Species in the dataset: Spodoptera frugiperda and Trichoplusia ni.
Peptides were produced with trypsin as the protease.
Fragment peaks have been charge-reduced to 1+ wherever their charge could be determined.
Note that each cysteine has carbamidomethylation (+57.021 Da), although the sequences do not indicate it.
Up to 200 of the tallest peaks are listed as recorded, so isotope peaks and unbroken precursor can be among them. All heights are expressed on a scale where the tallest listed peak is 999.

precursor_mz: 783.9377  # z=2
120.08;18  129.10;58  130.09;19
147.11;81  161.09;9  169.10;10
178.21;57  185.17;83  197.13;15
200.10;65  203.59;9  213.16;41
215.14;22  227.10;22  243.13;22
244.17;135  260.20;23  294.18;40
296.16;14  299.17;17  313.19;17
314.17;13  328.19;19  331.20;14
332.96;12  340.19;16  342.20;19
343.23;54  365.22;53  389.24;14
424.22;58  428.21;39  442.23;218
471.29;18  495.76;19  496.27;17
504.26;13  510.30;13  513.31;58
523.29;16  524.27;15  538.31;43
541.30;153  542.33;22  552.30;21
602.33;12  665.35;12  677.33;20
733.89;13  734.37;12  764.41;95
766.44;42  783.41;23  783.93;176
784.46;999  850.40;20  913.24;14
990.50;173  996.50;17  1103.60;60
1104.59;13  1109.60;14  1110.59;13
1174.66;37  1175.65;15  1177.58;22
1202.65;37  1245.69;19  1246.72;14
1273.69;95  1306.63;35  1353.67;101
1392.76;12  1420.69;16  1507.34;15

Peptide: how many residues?
It has 15 residues.

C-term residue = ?
K, lysine.

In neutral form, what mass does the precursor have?
Mass (neutral) 1565.861 Da, computed as (m/z − 1.00728) × 2.

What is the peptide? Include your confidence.
RAPAAAPEPELVAFK, confident, 99%

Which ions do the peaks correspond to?
ion	m/z
imm(F)	120.08
y1-H2O	129.10
y1-NH3	130.09
y1	147.11
y2	294.18
int PEL	340.19
int ELV	342.20
y3	365.22
b10 2+	495.76
b6	538.31
b11 2+	552.30
int PEPELV	665.35
b8	764.41
b10	990.50
b11	1103.60
a12	1174.66
b12	1202.65
b13	1273.69
y14-H2O	1392.76

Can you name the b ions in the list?
b6, b8, b10, b11, b12 and b13.

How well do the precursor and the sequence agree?
From the calculated m/z, 783.9356, an error of +2.7 ppm follows.

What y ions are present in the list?
y1, y2 and y3.